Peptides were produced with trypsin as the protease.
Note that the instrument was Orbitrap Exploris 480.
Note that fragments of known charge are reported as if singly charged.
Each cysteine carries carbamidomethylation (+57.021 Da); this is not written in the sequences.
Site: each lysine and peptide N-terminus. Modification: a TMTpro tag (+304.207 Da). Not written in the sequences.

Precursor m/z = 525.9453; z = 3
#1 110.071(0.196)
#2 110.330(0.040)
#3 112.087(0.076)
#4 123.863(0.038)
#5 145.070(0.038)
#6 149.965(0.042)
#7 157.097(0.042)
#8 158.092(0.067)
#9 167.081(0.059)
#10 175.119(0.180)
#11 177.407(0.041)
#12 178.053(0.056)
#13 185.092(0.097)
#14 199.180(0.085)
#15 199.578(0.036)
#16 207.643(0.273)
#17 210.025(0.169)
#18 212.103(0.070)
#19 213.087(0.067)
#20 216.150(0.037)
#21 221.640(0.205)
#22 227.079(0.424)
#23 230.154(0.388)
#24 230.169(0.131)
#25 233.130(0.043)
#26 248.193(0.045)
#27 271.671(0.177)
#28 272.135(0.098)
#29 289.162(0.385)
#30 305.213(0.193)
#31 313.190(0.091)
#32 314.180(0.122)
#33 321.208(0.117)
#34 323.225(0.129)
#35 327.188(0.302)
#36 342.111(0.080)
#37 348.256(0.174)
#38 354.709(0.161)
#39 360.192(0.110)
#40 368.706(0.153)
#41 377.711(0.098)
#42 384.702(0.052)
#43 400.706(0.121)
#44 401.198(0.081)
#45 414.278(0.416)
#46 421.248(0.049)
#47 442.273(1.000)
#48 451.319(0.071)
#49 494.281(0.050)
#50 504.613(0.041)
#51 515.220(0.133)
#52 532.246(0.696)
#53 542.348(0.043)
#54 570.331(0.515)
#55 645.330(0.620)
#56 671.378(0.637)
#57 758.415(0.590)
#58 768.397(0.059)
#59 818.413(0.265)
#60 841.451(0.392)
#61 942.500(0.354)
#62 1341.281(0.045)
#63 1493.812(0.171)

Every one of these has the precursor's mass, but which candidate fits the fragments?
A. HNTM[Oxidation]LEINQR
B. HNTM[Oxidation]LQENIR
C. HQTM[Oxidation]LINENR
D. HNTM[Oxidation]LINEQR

Best fit: C
Matches (b and y ions) = 3 for A, 3 for B, 10 for C and 3 for D.

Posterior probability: 0.99
Labelled peaks: y1 (175.119), y2 (289.162), y4 (532.246), y5 (645.330), y6 (758.415), b1 (442.273), b1 2+ (221.640), b2 (570.331), b3 (671.378), b4 (818.413), y1-NH3 (158.092), y2-NH3 (272.135), y4-NH3 (515.220), y7-CH4SO (841.451), y8-CH4SO (942.500), b3-H2O 2+ (327.188), b4-H2O 2+ (400.706), b4-NH3 2+ (401.198), a1 (414.278), p-CH4SO 3+ (504.613), H immonium (110.071), R-NH3 immonium (112.087), tag ion (305.213)